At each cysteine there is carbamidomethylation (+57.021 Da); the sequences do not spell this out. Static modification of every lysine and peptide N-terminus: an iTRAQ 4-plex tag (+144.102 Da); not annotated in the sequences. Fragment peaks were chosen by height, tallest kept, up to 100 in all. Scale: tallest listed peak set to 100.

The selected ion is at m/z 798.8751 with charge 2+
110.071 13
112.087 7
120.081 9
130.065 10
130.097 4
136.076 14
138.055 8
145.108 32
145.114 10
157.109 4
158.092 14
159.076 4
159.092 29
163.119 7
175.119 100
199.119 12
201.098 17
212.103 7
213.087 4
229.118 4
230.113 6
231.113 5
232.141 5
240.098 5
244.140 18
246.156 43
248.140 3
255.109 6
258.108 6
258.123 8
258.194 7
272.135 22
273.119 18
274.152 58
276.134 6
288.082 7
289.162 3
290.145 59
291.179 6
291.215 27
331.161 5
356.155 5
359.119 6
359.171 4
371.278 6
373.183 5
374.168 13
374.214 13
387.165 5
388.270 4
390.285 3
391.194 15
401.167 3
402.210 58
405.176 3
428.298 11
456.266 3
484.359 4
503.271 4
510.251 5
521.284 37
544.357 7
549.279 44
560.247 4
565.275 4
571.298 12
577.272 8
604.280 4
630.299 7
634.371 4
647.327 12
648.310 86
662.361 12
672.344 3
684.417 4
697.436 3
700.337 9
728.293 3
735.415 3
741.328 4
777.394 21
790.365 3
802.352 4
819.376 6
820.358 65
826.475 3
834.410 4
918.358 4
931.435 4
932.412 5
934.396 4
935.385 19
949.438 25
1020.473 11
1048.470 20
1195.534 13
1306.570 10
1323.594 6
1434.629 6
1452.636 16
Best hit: EQFLDGDAWTN[Deamidated]R
Certainty: high
Lower-ranked matches: none close
Theoretical neutral mass: 1595.7338 Da | Precursor error: +1.2 ppm | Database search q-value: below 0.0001 | Protein match: Calreticulin (Calr, P14211) | Location: 25-36
Peak assignments:
- y1, 175.119
- y2, 290.145
- y3, 391.194
- y4, 577.272
- y5, 648.310
- y7, 820.358
- y8, 935.385
- y9, 1048.470
- y10, 1195.534
- y11, 1323.594
- b1, 274.152
- b2, 402.210
- b3, 549.279
- b4, 662.361
- b5, 777.394
- b6, 834.410
- b7, 949.438
- b8, 1020.473
- y1-H2O, 157.109
- y1-NH3, 158.092
- y2-H2O, 272.135
- y2-NH3, 273.119
- y3-H2O, 373.183
- y3-NH3, 374.168
- y4-NH3, 560.247
- y5-H2O, 630.299
- y7-H2O, 802.352
- y8-NH3, 918.358
- y11-NH3, 1306.570
- b7-H2O, 931.435
- b7-NH3, 932.412
- a1, 246.156
- a2, 374.214
- a3, 521.284
- a4, 634.371
- parent-NH3(2+), 790.365
- internal LD, 229.118
- internal QF-CO, 248.140
- internal AW, 258.123
- internal QF, 276.134
- internal DGD, 288.082
- internal DGDA, 359.119
- internal AWT, 359.171
- internal LDGD, 401.167
- immonium R-NH3, 112.087
- immonium F, 120.081
- immonium W, 159.092
- cleaved tag, 145.108

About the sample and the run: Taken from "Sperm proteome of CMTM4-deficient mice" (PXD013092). The biological material was derived from Mus musculus. Recorded for this sample: material: sperm; itraq mix: Cmtm4 knockout and wild type. Digestion enzyme: trypsin. The data come from Q Exactive.